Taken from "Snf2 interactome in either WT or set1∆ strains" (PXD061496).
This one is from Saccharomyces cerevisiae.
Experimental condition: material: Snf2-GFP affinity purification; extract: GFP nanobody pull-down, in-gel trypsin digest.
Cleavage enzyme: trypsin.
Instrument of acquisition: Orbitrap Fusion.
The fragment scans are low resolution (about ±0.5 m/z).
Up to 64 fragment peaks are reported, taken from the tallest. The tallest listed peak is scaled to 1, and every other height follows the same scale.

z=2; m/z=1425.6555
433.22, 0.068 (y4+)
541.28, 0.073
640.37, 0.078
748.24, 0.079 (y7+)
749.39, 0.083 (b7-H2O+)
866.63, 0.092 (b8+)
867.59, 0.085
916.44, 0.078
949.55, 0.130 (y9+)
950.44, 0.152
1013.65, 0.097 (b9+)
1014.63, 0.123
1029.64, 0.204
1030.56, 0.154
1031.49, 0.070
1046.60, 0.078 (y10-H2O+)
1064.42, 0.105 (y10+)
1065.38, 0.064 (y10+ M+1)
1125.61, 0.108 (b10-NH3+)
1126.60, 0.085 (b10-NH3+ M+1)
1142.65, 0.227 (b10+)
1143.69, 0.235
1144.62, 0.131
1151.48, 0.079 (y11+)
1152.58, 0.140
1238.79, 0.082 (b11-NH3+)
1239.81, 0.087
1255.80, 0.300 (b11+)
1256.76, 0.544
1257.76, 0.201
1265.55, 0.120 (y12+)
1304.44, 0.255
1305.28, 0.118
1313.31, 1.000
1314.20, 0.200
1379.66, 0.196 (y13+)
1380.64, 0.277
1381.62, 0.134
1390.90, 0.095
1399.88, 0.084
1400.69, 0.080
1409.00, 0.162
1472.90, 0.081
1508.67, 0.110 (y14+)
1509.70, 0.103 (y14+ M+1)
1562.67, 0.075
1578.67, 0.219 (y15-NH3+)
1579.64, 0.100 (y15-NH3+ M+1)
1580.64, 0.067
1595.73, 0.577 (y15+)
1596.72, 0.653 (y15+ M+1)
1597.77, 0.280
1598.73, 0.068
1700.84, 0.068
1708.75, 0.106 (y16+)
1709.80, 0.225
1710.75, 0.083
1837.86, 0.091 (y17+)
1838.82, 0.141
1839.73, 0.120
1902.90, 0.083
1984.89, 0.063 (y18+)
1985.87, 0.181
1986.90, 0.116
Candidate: ILPLSNEVFEISENNSDSNSNNN[+0.9840]GNK
Est. probability: 65%
Other contenders: ILPLSNEVFEISENNSDSNSNNNGN[+0.9840]K (prob. 15%)
Neutral mass: 2849.296 Da